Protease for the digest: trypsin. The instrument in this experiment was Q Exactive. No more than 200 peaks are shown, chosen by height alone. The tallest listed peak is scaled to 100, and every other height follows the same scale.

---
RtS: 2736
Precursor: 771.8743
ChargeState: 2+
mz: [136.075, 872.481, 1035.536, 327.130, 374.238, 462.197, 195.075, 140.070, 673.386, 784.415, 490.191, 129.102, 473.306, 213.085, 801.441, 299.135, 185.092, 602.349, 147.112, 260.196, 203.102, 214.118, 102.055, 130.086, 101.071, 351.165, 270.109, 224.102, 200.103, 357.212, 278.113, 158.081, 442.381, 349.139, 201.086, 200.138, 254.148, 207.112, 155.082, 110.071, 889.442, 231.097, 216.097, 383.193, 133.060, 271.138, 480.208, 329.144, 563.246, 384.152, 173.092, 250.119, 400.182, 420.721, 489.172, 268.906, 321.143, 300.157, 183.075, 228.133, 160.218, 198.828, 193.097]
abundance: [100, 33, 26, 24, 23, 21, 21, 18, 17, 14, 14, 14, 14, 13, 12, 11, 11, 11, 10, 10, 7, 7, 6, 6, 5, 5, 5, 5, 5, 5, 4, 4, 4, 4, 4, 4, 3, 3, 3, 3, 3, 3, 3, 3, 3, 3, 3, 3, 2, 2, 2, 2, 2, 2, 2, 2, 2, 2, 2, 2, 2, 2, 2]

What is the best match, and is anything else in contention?
  ETGGYYAQAEVNLK [0.99]

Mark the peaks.
- imm Y, 136.075
- y8, 872.481
- y9, 1035.536
- b4-H2O, 327.130
- y3, 374.238
- y6, 673.386
- y7-NH3, 784.415
- b5-H2O, 490.191
- y1-H2O, 129.102
- y4, 473.306
- b2-H2O, 213.085
- y7, 801.441
- y5, 602.349
- y1, 147.112
- y2, 260.196
- a2, 203.102
- VN internal, 214.118
- a1, 102.055
- y1-NH3, 130.086
- imm Q, 101.071
- b3-H2O, 270.109
- AQ internal, 200.103
- y3-NH3, 357.212
- GGY internal, 278.113
- AE internal, 201.086
- NL-CO internal, 200.138
- b2, 231.097
- TGG internal, 216.097
- AQA internal, 271.138
- QAE internal, 329.144
- GYY internal, 384.152
- AE-CO internal, 173.092
- AQAE internal, 400.182
- AE-H2O internal, 183.075
- NL internal, 228.133

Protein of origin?
Lipoprotein (HMPREF9195_00177, A0AA87TG25, Treponema medium), residues 254 to 267.

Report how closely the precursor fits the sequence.
Theory gives m/z 771.8754; the error is then -1.4 ppm.

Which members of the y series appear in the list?
y1, y2, y3, y4, y5, y6, y7, y8 and y9.

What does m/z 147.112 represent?
That peak, m/z 147.112, is y1: the last residue (K), charge 1+.